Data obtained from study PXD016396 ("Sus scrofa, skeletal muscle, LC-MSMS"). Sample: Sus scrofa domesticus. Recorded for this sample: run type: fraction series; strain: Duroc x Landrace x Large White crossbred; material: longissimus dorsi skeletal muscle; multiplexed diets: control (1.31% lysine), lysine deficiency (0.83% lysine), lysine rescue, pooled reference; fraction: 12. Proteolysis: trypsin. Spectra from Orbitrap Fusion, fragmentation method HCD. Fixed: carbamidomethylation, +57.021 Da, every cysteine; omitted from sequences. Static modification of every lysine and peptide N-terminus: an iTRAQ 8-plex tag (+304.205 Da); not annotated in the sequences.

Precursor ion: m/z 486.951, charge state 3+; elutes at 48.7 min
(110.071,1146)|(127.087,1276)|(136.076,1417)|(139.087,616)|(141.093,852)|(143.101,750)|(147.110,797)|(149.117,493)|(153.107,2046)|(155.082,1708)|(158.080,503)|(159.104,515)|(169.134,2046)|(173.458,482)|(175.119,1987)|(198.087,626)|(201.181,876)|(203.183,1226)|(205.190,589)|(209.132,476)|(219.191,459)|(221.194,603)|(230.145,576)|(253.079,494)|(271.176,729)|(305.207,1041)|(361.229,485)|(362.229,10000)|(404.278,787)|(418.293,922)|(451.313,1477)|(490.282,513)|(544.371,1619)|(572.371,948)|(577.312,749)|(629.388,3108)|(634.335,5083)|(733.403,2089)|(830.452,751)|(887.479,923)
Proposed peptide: GPIGPVGSAMLR
Probability correct: 0.99
Lower-ranked matches: none in contention
Molecular formula: C57[13C]7H111N18[15N]O17S
Monoisotopic mass: 1457.8331 Da
Matched intensity: 59%
Order not fixed by the main ion series: P2-I3, A9-L11
Peak assignments: 175.119 (y1), 490.282 (y4), 577.312 (y5), 634.335 (y6), 733.403 (y7), 830.452 (y8), 887.479 (y9), 362.229 (b1), 572.371 (b3), 629.388 (b4), 271.176 (y2-NH3), 544.371 (a3), 127.087 (internal GP-CO), 155.082 (internal GP)